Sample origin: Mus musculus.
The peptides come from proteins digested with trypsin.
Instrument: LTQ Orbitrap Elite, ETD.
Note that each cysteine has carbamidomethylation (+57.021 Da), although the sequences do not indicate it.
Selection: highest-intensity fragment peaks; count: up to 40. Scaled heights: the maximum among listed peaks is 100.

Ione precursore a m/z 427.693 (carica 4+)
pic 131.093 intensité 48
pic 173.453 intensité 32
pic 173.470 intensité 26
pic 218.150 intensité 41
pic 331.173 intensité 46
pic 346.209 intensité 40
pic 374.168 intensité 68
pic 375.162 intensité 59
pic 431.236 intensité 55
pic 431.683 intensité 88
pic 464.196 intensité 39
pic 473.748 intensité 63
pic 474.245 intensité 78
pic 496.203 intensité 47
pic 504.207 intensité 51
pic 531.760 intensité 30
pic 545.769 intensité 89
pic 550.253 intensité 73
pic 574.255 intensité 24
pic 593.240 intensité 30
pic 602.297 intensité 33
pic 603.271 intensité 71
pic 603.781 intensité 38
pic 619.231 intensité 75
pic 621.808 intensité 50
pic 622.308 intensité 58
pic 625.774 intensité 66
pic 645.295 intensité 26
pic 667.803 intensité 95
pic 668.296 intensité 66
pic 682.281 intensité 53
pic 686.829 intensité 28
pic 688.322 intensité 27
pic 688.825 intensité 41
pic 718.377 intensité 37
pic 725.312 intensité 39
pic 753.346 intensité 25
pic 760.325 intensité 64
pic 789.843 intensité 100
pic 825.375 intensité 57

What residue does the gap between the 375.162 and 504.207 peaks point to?
The residue matching the gap of 129.045 is glutamate (E), residue mass 129.043.

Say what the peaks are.
m/z 131.093: z1
m/z 218.150: c2
m/z 346.209: c3
m/z 374.168: z6(2+)
m/z 375.162: z3
m/z 431.683: z7(2+)
m/z 474.245: c4-1
m/z 496.203: z8(2+)
m/z 504.207: z4
m/z 545.769: c9(2+)
m/z 619.231: z5
m/z 667.803: c11(2+)
m/z 682.281: z11(2+)
m/z 718.377: c6
m/z 725.312: c12(2+)
m/z 789.843: c13(2+)

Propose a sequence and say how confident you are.
SLQEKDEDKDEDEK
Probability: 99%

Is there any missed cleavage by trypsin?
2, on the C-terminal side of K5 and K9.

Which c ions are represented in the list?
c2, c3, c6, c9, c11, c12 and c13.